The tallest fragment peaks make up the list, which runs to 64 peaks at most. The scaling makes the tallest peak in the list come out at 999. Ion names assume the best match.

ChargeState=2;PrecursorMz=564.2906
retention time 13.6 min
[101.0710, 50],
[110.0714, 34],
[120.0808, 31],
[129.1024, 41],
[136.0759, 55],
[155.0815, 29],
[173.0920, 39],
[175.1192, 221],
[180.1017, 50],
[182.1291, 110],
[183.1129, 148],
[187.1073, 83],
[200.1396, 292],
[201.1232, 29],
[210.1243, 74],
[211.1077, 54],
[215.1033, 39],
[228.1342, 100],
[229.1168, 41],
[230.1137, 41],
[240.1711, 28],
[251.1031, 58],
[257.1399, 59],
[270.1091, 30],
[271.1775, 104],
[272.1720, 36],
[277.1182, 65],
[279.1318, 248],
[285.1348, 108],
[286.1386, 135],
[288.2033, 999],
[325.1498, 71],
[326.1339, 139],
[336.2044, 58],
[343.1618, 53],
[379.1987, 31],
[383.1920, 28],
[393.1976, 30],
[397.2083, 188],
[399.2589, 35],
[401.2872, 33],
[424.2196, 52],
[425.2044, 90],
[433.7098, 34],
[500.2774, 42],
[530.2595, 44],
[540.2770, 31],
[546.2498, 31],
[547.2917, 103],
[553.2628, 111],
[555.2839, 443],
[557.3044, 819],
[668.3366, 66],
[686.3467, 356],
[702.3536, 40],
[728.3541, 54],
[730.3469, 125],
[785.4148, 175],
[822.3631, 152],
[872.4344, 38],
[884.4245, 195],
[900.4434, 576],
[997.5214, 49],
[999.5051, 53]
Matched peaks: y2 at 288.2033, y5 at 557.3044, y8 at 900.4434, precursor-H2O^2+ at 555.2839, y6 at 686.3467, a2 at 200.1396, y1 at 175.1192, y7 at 785.4148, b8-H2O at 822.3631, b3-NH3 at 326.1339, internal-GDI at 286.1386, b5-H2O at 553.2628, y2-NH3 at 271.1775, b2 at 228.1342, b4-NH3 at 425.2044, internal-VD-CO at 187.1073, b2-H2O at 210.1243, b3-H2O at 325.1498, b2-NH3 at 211.1077, y9 at 999.5051, b3 at 343.1618, b4-H2O at 424.2196, a1 at 101.0710, internal-VE at 229.1168, internal-VD at 215.1033, y5-NH3 at 540.2770, internal-PGD at 270.1091, internal-PG at 155.0815, internal-VE-CO at 201.1232, internal-VEPG at 383.1920
Shortlist: {"QVDVEPGDIR": "very strong, 98%"}
Modifications: none | Molecular formula: C47H78N14O18 | Calculated mass: 1126.5619 Da | Precursor error: +4.2 ppm | Matched intensity: 70% | From protein: Electron transfer flavoprotein alpha subunit apoprotein (SAMN02745218_00591, A0A1M4UX23) | Measured neutral mass: 1126.567 Da | Peptide ends: one end was not made by the enzyme | Order taken from the database: P6-D8

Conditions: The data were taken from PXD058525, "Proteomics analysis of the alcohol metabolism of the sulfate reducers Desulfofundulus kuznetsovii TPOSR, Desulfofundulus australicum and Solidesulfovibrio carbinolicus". Sample conditions: organism: Desulfofundulus kuznetsovii; strain: TPOSR; material: cells; genotype: wild type; treatment: electron donor: butanol; dose: 5 mM; medium: sulfate basal medium with cobalt and vitamin B12; time: mid-exponential phase; setting: 55 °C. The protein sample was treated with trypsin for digestion. The peptide ions were fragmented by HCD; the mass spectrometer was Orbitrap Exploris 480.